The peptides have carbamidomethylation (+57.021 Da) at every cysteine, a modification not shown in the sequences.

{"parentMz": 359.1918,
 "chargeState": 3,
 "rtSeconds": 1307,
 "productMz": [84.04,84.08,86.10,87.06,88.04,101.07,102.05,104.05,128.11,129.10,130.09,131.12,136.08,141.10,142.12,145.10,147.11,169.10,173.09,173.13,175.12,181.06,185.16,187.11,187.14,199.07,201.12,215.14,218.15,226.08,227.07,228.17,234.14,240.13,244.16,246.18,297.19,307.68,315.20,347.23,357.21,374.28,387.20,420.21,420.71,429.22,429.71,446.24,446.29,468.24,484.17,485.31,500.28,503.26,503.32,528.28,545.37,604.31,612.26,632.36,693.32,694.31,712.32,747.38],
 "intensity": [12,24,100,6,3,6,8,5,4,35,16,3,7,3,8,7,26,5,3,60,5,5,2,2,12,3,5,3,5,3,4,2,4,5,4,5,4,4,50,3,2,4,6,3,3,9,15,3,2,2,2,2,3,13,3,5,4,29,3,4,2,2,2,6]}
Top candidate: SLQDEEKVK
Assignment confidence: 0.99
PTMs: none | Calculated monoisotopic mass: 1074.5557 Da | Mass error: -2.0 ppm | Share of listed intensity explained: 58% | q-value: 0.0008 | Protein: NAD-dependent epimerase/dehydratase domain-containing protein (MEDL_32712, A0A8S3SEA7) | Taxon: Mytilus edulis | Order taken from the database: S1-L2
Peak assignments: y(1) (147.11), y(2) (246.18), y(3) (374.28), y(4) (503.32), y(5) (632.36), y(6) (747.38), b(2) (201.12), y(1)-H2O (129.10), y(1)-NH3 (130.09), y(2)-H2O (228.17), y(4)-H2O (485.31), y(5)-H2O 2+ (307.68), y(7)-H2O 2+ (429.22), y(7)-NH3 2+ (429.71), a(2) (173.13), internal-EKV (357.21), imm. E-H2O (84.04), imm. K-NH3 (84.08), imm. L/I (86.10), imm. D (88.04), imm. Q (101.07), imm. E (102.05)

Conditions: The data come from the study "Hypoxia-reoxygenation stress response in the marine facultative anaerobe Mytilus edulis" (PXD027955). Taxon: Mytilus edulis. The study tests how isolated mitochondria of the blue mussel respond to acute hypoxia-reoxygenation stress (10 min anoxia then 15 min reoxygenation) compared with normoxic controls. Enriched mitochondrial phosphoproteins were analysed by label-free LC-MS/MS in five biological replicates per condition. Conditions of this sample: material: digestive gland mitochondria; extract: phosphoprotein enrichment; treatment: normoxic control. The peptides come from proteins digested with trypsin. Instrument = Q Exactive.